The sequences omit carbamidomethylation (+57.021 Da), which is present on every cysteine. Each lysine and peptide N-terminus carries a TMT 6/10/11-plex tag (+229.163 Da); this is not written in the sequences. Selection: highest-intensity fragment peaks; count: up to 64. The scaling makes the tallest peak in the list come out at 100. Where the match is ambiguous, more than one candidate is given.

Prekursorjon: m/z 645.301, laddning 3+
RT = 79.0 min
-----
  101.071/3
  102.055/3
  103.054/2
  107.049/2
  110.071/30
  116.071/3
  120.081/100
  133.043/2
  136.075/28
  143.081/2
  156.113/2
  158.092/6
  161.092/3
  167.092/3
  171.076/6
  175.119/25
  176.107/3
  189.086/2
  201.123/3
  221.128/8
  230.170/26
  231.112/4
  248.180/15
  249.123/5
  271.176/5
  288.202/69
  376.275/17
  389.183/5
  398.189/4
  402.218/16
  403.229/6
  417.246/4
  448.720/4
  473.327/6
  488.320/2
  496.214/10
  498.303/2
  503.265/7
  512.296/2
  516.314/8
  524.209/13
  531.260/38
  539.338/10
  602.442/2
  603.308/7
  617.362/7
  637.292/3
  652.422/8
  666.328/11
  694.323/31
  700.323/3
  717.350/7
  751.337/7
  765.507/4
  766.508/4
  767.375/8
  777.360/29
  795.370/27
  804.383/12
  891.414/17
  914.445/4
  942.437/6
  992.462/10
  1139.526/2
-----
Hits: {"GDEYTFTSSNAEDIR": "near certain"}
Modifications: only the fixed ones
Formula: C79[13C]4H125N20[15N]O32
Intensity explained: 73%
Protein: Unconventional myosin-VIIa (Myo7a, P97479)
Precursor neutral mass: 1932.881 Da
Residues whose order the peaks leave open: G1-D2, A11-E12
Interpreted peaks: 175.119 y1; 288.202 y2; 403.229 y3; 603.308 y5; 717.350 y6; 804.383 y7; 891.414 y8; 992.462 y9; 1139.526 y10; 402.218 b2; 531.260 b3; 694.323 b4; 795.370 b5; 942.437 b6; 158.092 y1-NH3; 271.176 y2-NH3; 700.323 y6-NH3; 777.360 b5-H2O; 503.265 a3; 666.328 a4; 767.375 a5; 914.445 a6; 161.092 internal-TS-CO; 171.076 internal-TS-H2O; 189.086 internal-TS; 221.128 internal-TF-CO; 231.112 internal-TF-H2O; 249.123 internal-TF; 102.055 E immonium; 120.081 F immonium; 136.075 Y immonium; 230.170 intact tag

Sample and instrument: Source species: Mus musculus. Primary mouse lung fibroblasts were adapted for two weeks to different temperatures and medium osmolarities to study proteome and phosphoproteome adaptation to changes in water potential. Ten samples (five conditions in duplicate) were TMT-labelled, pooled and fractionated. Conditions of this sample: material: primary lung fibroblasts; tmt channels: control, hypoosmotic, hyperosmotic, low temperature, high temperature (duplicates) mixed in one run. The protease here was trypsin. MS instrument: Q Exactive | fragmentation: HCD.